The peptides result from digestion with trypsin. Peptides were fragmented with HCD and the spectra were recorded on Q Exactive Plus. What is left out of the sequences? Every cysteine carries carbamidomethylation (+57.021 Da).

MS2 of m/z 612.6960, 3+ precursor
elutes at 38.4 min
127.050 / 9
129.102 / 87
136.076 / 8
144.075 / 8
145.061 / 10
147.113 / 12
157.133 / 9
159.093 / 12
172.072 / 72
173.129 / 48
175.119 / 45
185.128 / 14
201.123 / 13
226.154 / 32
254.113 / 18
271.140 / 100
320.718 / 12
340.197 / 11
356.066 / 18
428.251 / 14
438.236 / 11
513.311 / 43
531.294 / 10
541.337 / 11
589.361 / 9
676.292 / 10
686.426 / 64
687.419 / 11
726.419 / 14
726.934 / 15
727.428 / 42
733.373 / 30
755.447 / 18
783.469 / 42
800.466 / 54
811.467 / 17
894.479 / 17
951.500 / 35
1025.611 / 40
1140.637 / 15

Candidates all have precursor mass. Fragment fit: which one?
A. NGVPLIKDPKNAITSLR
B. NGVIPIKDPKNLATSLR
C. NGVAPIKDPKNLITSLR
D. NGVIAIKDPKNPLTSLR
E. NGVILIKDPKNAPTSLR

NGVIAIKDPKNPLTSLR, listed as D. Tally of matched b and y ions: 5 for A, 5 for B, 5 for C, 12 for D and 5 for E.

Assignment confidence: almost certain, 99%
Assignments: 144.075 is a2+, 157.133 is internal IA-CO, 172.072 is b2+, 173.129 is internal SL-CO, 175.119 is y1+, 185.128 is internal IA, 201.123 is internal SL, 226.154 is internal PK, 254.113 is b3-NH3+, 271.140 is b3+, 340.197 is internal PKN, 428.251 is internal AIKD, 438.236 is b5-NH3+, 513.311 is y9++, 589.361 is y5+, 686.426 is y6+, 726.934 is y13++, 783.469 is y14++, 800.466 is y7+, 811.467 is b8+, 1025.611 is y9+, 1140.637 is y10+